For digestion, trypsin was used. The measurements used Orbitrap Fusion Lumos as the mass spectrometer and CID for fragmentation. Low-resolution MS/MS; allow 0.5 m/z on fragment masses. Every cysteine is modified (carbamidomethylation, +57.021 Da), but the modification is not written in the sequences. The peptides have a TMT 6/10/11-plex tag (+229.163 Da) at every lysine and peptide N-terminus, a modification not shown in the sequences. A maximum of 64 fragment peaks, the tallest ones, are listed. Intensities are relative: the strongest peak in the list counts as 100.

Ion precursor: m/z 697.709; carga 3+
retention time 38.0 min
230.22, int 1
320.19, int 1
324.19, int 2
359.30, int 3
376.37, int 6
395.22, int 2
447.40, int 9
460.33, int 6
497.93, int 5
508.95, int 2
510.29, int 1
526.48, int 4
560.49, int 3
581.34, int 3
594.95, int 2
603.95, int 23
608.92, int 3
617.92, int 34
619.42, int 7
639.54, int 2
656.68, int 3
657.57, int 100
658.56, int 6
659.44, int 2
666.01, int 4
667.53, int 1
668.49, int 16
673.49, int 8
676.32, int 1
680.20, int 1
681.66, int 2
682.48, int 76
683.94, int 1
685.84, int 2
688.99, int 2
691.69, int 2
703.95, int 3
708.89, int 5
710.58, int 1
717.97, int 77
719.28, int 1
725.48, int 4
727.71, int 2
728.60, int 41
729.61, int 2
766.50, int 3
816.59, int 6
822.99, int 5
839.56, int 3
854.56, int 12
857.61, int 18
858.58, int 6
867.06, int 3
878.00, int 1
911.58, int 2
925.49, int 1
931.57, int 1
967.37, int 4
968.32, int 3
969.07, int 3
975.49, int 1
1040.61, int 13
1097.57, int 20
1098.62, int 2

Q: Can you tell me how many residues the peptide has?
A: Residue count: 16.

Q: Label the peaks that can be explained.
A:
ion	m/z
y1+	376.37
y2+	447.40
b2+	460.33
y7++	497.93
y8++	526.48
y3+	560.49
b10-H2O++	608.92
b10++	617.92
y10++	619.42
y4+	657.57
y4+ iso1	658.56
b11-H2O++	673.49
b11++	682.48
b12-H2O++	708.89
b12++	717.97
b5+	725.48
y5+	728.60
y5+ iso1	729.61
b13++	766.50
y14++	816.59
b14++	822.99
y6-H2O+	839.56
b6+	854.56
y6+	857.61
y15++	867.06
b7+	911.58
b8+	1040.61
b9+	1097.57
b9+ iso1	1098.62

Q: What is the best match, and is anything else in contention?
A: ETPPAEGEGHEAPIAK (0.99)

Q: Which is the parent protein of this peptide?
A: SH3 and PX domain-containing protein 2A (SH3PXD2A, Q5TCZ1), residues 360 to 375.